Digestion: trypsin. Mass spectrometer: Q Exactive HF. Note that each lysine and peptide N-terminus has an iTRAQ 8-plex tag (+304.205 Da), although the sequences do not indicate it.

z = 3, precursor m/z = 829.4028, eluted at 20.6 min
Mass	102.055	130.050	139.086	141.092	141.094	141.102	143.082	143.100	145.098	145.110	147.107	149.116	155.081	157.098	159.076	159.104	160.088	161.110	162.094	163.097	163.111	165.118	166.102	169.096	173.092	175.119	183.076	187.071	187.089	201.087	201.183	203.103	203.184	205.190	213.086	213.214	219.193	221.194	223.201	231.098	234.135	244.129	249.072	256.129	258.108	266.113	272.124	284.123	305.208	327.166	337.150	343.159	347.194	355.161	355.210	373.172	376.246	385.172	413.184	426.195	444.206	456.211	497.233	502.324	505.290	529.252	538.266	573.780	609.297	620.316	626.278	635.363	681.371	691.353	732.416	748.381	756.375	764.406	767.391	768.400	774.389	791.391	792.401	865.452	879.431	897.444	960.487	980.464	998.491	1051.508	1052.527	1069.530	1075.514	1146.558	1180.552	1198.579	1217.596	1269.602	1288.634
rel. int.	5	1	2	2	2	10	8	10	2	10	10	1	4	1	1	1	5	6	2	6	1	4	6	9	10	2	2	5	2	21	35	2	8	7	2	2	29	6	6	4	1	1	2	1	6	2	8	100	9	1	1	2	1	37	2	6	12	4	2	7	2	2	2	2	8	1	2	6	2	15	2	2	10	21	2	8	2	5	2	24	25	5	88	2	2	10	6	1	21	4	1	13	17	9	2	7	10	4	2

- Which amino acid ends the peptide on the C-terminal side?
  Aspartate (D)

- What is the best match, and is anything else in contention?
  AEDATPADAAAEATESKDD
Posterior probability: 99%

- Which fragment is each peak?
  102.055 is immonium E; 249.072 is y2; 258.108 is internal-ADA; 272.124 is internal-AAE; 284.123 is internal-PAD; 343.159 is internal-AAAE; 355.161 is internal-PADA; 373.172 is internal-AEAT; 376.246 is b1; 385.172 is internal-DATP; 426.195 is internal-PADAA; 497.233 is internal-PADAAA; 505.290 is b2; 620.316 is b3; 635.363 is internal-SKD; 681.371 is y3; 691.353 is b4; 764.406 is a5; 768.400 is y4; 774.389 is b5-H2O; 792.401 is b5; 879.431 is y5-H2O; 897.444 is y5; 960.487 is b7; 998.491 is y6; 1051.508 is y7-H2O; 1069.530 is y7; 1075.514 is b8; 1146.558 is b9; 1180.552 is y8-H2O; 1198.579 is y8; 1217.596 is b10; 1269.602 is y9; 1288.634 is b11

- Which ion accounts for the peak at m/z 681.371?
  The signal at m/z 681.371 corresponds to y3, namely the last 3 residues (KDD), charge 1+.